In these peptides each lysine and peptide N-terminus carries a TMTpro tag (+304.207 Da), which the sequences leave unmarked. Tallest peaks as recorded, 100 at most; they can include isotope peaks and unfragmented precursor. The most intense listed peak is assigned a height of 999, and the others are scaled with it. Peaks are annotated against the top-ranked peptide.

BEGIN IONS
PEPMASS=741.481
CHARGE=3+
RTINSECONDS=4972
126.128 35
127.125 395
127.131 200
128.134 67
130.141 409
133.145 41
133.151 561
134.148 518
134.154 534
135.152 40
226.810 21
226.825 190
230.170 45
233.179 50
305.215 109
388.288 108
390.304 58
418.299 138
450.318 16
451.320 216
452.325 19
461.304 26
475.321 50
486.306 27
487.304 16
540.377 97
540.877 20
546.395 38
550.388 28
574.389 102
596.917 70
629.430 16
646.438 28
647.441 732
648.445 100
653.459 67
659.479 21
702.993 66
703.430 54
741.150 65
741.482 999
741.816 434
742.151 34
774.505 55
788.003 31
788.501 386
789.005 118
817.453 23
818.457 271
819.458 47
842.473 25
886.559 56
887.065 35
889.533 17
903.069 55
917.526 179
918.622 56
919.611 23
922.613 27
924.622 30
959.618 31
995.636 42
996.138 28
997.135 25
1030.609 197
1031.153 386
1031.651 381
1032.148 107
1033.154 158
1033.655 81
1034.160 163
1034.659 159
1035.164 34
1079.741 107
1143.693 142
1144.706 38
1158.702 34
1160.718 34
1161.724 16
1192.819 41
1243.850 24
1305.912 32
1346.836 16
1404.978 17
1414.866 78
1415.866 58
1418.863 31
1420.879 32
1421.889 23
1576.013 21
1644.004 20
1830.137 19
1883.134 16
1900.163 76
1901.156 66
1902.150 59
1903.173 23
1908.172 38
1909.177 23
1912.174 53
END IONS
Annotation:
mz,ion
126.128,tag reporter
127.125,tag reporter
127.131,tag reporter
128.134,tag reporter
130.141,tag reporter
133.145,tag reporter
133.151,tag reporter
134.148,tag reporter
134.154,tag reporter
135.152,tag reporter
305.215,tag ion
390.304,a(1)+
418.299,b(1)+
451.320,y(1)+
452.325,y(1)+ iso1
475.321,b(2)+
540.377,y(4)++
540.877,y(4)++ iso1
546.395,a(3)+
550.388,y(2)+
574.389,b(3)+
596.917,y(5)++
629.430,y(3)-H2O+
647.441,y(3)+
648.445,y(3)+ iso1
653.459,y(6)++
659.479,internal-LLK
702.993,y(7)++
703.430,b(4)+
741.482,precursor+++
741.816,precursor+++ iso1
742.151,precursor+++ iso2
788.501,b(9)++
789.005,b(9)++ iso1
818.457,b(5)+
819.458,b(5)+ iso1
886.559,b(11)++
887.065,b(11)++ iso1
889.533,a(6)+
903.069,y(11)++
917.526,b(6)+
1030.609,b(7)+
1079.741,y(4)+
1143.693,b(8)+
1144.706,b(8)+ iso1
1192.819,y(5)+
1305.912,y(6)+
1404.978,y(7)+
Top candidate: LGVEDVLLKPVK, probability 99%
Modifications: only the fixed ones
Chemical formula: C85[13C]21H183N17[15N]6O26
Monoisotopic mass: 2221.4231 Da
Intensity explained: 71%
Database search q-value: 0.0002
Neutral mass: 2221.421 Da
Residues the ladder does not order: none

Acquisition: Protein cleavage by trypsin. Instrument of acquisition: Orbitrap Fusion Lumos.